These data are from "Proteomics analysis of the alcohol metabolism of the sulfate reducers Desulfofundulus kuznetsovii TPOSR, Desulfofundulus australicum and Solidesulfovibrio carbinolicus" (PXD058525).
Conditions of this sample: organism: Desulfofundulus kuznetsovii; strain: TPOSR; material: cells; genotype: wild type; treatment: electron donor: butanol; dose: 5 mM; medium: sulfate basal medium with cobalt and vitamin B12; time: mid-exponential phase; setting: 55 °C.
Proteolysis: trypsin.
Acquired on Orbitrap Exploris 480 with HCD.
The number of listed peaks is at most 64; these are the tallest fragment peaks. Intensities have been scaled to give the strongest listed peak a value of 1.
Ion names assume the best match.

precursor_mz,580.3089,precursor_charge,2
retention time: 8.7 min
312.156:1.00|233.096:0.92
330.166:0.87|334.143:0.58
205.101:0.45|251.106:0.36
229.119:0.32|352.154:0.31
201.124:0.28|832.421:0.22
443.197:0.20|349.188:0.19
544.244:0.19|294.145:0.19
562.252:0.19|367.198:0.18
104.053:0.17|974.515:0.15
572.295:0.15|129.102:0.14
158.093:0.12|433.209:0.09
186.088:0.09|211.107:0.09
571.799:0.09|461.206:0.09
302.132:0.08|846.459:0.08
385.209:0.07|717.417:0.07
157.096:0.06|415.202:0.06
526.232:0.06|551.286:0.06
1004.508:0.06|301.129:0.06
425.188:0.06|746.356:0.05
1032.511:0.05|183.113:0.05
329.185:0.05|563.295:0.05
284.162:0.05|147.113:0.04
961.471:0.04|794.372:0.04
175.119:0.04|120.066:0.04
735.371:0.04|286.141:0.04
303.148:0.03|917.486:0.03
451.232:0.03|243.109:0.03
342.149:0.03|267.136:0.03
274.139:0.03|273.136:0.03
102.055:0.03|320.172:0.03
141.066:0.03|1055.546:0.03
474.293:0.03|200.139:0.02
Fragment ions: 147.113 -> y1 +K | 474.293 -> y4 +VVE | 717.417 -> y7 +GSV | 846.459 -> y8 +E | 974.515 -> y10 +GA | 186.088 -> b2 +NA | 243.109 -> b3 +G | 129.102 -> y1-H2O | 158.093 -> a2 | 102.055 -> E immonium
Ranked matches:
  NAGAEGSVVVEK (0.60)
  something unlisted (0.40)
Observed mass: 1158.603 Da